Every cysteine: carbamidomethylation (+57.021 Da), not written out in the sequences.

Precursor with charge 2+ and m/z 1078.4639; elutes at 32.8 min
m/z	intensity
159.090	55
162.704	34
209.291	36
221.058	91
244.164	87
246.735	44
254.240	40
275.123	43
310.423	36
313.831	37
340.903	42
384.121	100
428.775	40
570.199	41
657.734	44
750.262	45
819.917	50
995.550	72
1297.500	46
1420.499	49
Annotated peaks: 159.090 -> Imm-W; 221.058 -> b2; 244.164 -> y2; 384.121 -> b3; 570.199 -> b4; 995.550 -> y8
Candidates: {"M[Dioxidation]GYWVDM[Oxidation]DDPYVTYKPK": "40%"}

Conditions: The sample originates from Flavobacterium johnsoniae UW101. Sample conditions: strain: UW101; material: soluble fraction; extract: SDS-PAGE gel bands, trypsin digest. Proteins were proteolysed with trypsin. The instrument used was Orbitrap Fusion Lumos.